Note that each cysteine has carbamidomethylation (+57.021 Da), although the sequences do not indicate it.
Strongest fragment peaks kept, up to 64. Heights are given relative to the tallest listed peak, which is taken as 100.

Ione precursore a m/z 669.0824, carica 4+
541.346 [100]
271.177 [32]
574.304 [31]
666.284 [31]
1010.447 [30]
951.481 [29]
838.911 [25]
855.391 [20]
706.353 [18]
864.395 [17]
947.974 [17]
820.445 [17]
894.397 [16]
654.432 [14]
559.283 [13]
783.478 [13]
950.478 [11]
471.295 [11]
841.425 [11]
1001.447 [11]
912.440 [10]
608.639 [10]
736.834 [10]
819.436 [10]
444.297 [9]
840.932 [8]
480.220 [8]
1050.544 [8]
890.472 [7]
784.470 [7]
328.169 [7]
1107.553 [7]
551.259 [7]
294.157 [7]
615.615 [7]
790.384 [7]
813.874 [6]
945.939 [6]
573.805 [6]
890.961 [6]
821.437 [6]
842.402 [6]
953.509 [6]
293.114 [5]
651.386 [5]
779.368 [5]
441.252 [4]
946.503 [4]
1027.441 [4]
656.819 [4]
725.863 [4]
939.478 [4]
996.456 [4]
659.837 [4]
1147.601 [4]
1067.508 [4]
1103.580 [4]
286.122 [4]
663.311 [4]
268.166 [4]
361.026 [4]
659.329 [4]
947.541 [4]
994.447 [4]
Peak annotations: 444.30 [y4] | 541.35 [y5 +P] | 271.18 [y5^2+] | 654.43 [y6 +L] | 783.48 [y7 +E] | 840.93 [y14^2+] | 890.47 [y15^2+ +V] | 947.97 [y16^2+ +D] | 294.16 [b3 +HGV] | 480.22 [b5 +AD] | 551.26 [b6 +A] | 666.28 [b7 +D] | 779.37 [b8 +I] | 894.40 [b9 +D] | 656.82 [b12^2+ +VYR] | 736.83 [b13^2+ +C] | 813.87 [b15^2+ +PG] | 864.40 [b16^2+ +T] | 945.94 [b17^2+ +Y] | 1010.45 [b18^2+ +E] | 939.48 [y16-NH3^2+] | 855.39 [b16-H2O^2+] | 1001.45 [b18-H2O^2+] | 268.17 [internal LPG] | 293.11 [internal YE]
Plausible peptides:
- HGVADADIDVYRCPGTYELPGLVR (0.99)
Modifications: only the fixed ones
Chemical formula: C117H181N33O37S
Theoretical neutral mass: 2672.3017 Da
Mass error: -0.4 ppm
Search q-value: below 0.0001
Protein: 6,7-dimethyl-8-ribityllumazine synthase (ribH, Q1D349)
Neutral mass: 2672.300 Da
Likely co-fragmented peptide: GMPVMIFPEGTR/2 at m/z 667.83, with 286.12 [b3] | 559.28 [y5] | 706.35 [y6] | 819.44 [y7] | 950.48 [y8]

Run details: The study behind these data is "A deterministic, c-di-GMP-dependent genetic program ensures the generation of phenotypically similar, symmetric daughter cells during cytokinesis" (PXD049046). Sample organism: Myxococcus xanthus. The sample: material: cells; treatment: biotin 100 µM and cephalexin 35 µg/ml; time: 4 h; medium: 1% CTT liquid medium; extract: streptavidin enrichment of biotinylated proteins, on-bead tryptic digest. For digestion, trypsin was used. Tandem mass spectra were obtained on Orbitrap Exploris 480 by means of HCD fragmentation.